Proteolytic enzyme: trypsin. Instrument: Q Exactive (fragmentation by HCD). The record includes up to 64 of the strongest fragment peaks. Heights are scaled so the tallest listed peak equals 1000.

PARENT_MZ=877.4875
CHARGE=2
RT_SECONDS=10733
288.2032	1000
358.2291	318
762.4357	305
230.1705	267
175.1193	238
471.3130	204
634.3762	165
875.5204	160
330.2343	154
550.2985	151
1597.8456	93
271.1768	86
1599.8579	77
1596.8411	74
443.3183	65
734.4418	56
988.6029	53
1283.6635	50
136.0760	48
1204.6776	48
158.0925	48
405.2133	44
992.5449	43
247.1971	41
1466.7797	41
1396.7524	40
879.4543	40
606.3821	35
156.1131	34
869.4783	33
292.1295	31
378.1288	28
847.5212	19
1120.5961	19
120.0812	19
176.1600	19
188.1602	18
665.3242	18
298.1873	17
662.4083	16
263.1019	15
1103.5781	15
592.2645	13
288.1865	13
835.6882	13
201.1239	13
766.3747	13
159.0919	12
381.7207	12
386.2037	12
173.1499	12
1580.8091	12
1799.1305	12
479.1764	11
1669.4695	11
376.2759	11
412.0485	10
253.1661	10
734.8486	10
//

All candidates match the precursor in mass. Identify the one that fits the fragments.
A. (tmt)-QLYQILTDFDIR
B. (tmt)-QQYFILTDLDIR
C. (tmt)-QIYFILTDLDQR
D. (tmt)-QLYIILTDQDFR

Answer: A, (tmt)-QLYQILTDFDIR.

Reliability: very high, 99%
What each peak is: 120.0812 (immonium F); 136.0760 (immonium Y); 158.0925 (y1-NH3); 175.1193 (y1); 230.1705 (intact tag); 263.1019 (int DF); 271.1768 (y2-NH3); 288.2032 (y2); 292.1295 (int YQ); 330.2343 (a1); 358.2291 (b1); 378.1288 (int DFD); 386.2037 (y3-NH3); 405.2133 (int LYQ); 443.3183 (a2); 471.3130 (b2); 479.1764 (int TDFD); 550.2985 (y4); 606.3821 (a3); 634.3762 (b3); 665.3242 (y5); 734.4418 (a4); 762.4357 (b4); 766.3747 (y6); 847.5212 (a5); 875.5204 (b5); 879.4543 (y7); 988.6029 (b6); 992.5449 (y8); 1103.5781 (y9-NH3); 1120.5961 (y9); 1204.6776 (b8); 1283.6635 (y10); 1396.7524 (y11); 1466.7797 (b10)